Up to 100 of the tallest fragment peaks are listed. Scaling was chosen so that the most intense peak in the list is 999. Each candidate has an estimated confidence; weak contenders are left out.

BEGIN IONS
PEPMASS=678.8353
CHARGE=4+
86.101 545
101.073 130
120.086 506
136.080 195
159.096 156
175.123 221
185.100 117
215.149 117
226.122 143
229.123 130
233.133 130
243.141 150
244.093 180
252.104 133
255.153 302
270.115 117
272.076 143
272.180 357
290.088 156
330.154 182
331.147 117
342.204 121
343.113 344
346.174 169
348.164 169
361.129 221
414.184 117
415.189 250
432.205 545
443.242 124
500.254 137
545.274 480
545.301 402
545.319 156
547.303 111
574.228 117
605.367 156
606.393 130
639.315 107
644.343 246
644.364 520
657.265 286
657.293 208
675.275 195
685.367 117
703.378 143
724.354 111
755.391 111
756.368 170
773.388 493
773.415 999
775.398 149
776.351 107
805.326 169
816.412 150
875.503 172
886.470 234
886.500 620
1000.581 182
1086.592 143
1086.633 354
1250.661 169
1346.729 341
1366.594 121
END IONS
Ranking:
1) EC(cam)AVNTFLTENSPYSLLEVLC(cam)PR 90%
Mods: carbamidomethylation on C2 and carbamidomethylation on C21 | Elemental formula: C118H186N30O39S2 | Calculated monoisotopic mass: 2711.2935 Da | Mass error: +6.9 ppm | Share of listed intensity explained: 27% | Protein: Lysine-specific demethylase 5B (KDM5B, Q9UGL1) | Residues: 1071-1093 | Taxon: Homo sapiens | Order taken from the database: E1-N5, F7-S12, P13-Y14, S15-L16, V19-L20, C21-R23
Identified fragments: [(432.21, "y3"), (644.36, "y5"), (773.39, "y6"), (886.47, "y7"), (1086.59, "y9"), (1346.73, "y11"), (574.23, "b5"), (675.28, "b6"), (1366.59, "b12"), (755.39, "y6-H2O"), (756.37, "y6-NH3"), (343.11, "b3-H2O"), (657.27, "b6-H2O"), (805.33, "b7-NH3"), (342.20, "internal LEV")]

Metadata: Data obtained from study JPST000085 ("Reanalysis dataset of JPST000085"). organism=Homo sapiens. Deep single-shot proteome profiling of a human induced pluripotent stem cell line using a two-meter monolithic silica C18 capillary column without prefractionation. There are no experimental groups; runs appear to be repeated analyses of three samples. Recorded for this sample: strain: 585A1 induced pluripotent stem cell line; material: cells. The proteins had been digested by trypsin. Data were collected on TripleTOF 5600.